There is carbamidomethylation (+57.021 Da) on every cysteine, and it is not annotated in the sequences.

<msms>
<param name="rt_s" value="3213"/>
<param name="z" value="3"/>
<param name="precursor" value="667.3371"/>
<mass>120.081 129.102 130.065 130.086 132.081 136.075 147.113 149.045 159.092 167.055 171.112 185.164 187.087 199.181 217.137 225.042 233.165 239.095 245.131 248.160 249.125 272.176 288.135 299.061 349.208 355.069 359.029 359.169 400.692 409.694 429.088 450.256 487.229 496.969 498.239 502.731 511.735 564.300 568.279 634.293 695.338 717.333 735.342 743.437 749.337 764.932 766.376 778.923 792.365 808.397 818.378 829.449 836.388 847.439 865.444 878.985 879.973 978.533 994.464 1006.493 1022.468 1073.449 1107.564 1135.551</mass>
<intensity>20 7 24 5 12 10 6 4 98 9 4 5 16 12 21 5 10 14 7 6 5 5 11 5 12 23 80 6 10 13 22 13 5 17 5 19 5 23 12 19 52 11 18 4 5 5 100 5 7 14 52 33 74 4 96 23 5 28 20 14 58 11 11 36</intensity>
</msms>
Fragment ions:
y1: 147.11
y2: 248.16
y3: 349.21
y4: 450.26
y5: 564.30
y6: 695.34
y7: 766.38
y8: 865.44
y9: 978.53
b4: 487.23
b5: 634.29
b6: 735.34
b7: 836.39
b8: 1022.47
b8(2+): 511.74
b9: 1135.55
b9(2+): 568.28
y1-H2O: 129.10
y1-NH3: 130.09
y8-H2O: 847.44
b6-H2O: 717.33
b6-H2O(2+): 359.17
b7-H2O: 818.38
b7-H2O(2+): 409.69
b8-H2O(2+): 502.73
a7: 808.40
a9: 1107.56
int VA: 171.11
int FT: 249.13
int TW: 288.14
Imm-F: 120.08
Imm-W: 159.09
Interpretation: RDQSFTTWLVAMNTTTK (99%)
Mods: none | Precursor mass error: +3.1 ppm | Matched intensity: 66% | Organism: Homo sapiens | Observed mass: 1998.989 Da | Order not shown by the fragments: R1-S4

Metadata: The sample was obtained from Homo sapiens. Proteins were subjected to digestion with trypsin. Which fragmentation method? HCD.